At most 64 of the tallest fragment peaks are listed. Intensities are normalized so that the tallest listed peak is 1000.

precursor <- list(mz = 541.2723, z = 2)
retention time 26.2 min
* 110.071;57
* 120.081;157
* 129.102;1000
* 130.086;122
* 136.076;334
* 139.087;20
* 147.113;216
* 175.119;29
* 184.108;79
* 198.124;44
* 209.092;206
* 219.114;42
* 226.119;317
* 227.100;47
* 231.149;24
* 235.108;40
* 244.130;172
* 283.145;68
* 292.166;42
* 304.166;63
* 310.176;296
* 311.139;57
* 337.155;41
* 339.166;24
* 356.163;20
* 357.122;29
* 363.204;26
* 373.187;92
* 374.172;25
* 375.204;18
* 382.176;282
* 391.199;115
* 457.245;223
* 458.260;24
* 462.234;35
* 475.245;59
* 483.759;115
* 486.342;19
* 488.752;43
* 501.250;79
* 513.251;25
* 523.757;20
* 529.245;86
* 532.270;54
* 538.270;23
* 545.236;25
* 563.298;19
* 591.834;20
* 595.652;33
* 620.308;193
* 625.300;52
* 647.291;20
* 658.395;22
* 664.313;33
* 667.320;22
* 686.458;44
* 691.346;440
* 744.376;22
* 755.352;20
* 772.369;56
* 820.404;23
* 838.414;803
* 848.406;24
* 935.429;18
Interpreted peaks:
120.081 → imm(F)
129.102 → y1-H2O
130.086 → y1-NH3
136.076 → imm(Y)
147.113 → y1
219.114 → int FA
226.119 → b2-H2O
227.100 → b2-NH3
235.108 → int AY
244.130 → b2
283.145 → int YF-CO
292.166 → y2-H2O
310.176 → y2
311.139 → int YF
363.204 → a3
373.187 → b3-H2O
374.172 → b3-NH3
382.176 → int FAY
391.199 → b3
457.245 → y3
462.234 → b4
475.245 → y7-NH3(2+)
483.759 → y7(2+)
529.245 → int FAYF
532.270 → parent-H2O(2+)
620.308 → y4
625.300 → b5
691.346 → y5
744.376 → a6
772.369 → b6
838.414 → y6
935.429 → b7
Potential peptides:
1. DKFAYFYK: secure
Modifications: none
Elemental formula: C55H72N10O13
Precursor error: +1.9 ppm
Backbone bonds with an ion: 7 of 7
From protein: histidine kinase (Celly_2692, F0RAE6)
Residues: 68-75
Taxon: Cellulophaga lytica
Stretches of unproven order: none

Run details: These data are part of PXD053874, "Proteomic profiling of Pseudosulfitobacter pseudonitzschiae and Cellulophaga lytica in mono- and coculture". The study's record names Cellulophaga lytica and Pseudosulfitobacter pseudonitzschiae. The sample: material: cells from agar colonies; medium: RMAR agar (1.2% agar). For digestion, trypsin was used. Instrument and fragmentation method: Orbitrap Exploris 480, HCD.